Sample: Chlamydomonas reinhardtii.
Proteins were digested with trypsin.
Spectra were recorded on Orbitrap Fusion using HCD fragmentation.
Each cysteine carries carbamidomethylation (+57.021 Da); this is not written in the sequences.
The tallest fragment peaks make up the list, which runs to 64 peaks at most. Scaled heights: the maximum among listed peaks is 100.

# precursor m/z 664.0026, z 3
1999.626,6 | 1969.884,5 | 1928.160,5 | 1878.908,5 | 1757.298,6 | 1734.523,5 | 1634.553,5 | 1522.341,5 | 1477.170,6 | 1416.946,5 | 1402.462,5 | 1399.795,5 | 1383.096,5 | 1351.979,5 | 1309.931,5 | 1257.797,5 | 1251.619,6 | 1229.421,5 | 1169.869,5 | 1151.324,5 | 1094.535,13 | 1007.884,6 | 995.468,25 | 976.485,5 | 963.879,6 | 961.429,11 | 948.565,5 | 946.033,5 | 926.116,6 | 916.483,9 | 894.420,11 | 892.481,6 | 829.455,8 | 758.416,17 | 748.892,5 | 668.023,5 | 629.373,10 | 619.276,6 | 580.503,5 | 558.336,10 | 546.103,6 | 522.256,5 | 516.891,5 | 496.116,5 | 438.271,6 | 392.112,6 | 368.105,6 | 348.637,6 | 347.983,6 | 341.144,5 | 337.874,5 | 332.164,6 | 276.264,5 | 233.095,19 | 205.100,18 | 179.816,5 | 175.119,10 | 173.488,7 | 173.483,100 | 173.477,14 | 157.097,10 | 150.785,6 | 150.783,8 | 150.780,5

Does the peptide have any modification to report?
Yes, as follows: oxidation on M3.

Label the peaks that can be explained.
175.119 y1 +R, 558.336 y5, 629.373 y6 +A, 758.416 y7 +E, 829.455 y8 +A, 916.483 y9 +S, 392.112 b3 +DEM[Oxidation], 619.276 b5 +KV, 961.429 b9

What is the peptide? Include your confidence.
DEM[Oxidation]KVPSSALSAEAQAALR (very strong, 99%)
Likely co-fragmented peptide: TMVTDEGDAIFK (2+, m/z 663.82): 233.095 b2, 332.164 b3, 894.420 y8, 995.468 y9, 1094.535 y10